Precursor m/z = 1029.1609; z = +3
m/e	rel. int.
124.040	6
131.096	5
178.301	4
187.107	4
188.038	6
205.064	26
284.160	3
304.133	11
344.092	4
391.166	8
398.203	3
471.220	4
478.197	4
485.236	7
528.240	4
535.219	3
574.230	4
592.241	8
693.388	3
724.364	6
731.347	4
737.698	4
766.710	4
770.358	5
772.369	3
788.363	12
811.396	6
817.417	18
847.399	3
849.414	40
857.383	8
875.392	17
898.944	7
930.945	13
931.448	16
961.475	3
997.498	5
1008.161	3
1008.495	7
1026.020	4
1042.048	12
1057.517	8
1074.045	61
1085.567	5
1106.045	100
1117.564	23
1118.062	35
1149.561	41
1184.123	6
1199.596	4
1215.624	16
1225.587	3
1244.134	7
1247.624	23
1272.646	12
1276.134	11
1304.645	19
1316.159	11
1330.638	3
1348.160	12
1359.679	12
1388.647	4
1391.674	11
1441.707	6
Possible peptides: unknown
Precursor neutral mass: 3084.461 Da

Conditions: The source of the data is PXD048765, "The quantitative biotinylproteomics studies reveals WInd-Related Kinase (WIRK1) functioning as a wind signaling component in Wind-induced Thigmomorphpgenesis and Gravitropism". The sample analysed here came from Arabidopsis thaliana. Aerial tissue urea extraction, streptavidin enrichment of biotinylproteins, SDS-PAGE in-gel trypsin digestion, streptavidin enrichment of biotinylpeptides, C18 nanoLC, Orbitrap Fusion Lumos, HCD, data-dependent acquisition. The sample: material: aerial parts; treatment: wind 4 m/s for 5 min; genotype: MKK2-TurboID transgenic. Mass spectrometer: Orbitrap Fusion Lumos.